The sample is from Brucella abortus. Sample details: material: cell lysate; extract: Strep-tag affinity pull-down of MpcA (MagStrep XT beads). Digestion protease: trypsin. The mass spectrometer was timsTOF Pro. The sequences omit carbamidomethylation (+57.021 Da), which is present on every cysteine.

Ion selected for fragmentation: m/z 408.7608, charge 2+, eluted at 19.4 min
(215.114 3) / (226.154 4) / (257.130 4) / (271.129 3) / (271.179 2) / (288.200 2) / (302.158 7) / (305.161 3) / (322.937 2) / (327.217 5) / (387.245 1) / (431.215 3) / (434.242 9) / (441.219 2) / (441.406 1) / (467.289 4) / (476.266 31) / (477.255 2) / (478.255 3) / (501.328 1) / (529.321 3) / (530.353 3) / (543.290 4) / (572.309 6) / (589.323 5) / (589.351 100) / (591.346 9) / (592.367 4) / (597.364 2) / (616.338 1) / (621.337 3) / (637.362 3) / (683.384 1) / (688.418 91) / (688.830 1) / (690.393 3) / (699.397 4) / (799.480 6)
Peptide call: KVLGMIR
Probability correct: 0.99
Modified residues: none
Monoisotopic mass: 815.5051 Da
Mass error: +2.3 ppm
Explained intensity: 67%
Protein: Arsenate reductase (BruAb1_0995, Q57DD9)
Protein positions: 16-22
Species: Brucella abortus
Order not fixed by the main ion series: G4-M5, I6-R7
Identified fragments:
m/z 271.179: y2-NH3
m/z 288.200: y2
m/z 476.266: y4
m/z 529.321: b5
m/z 589.351: y5
m/z 688.418: y6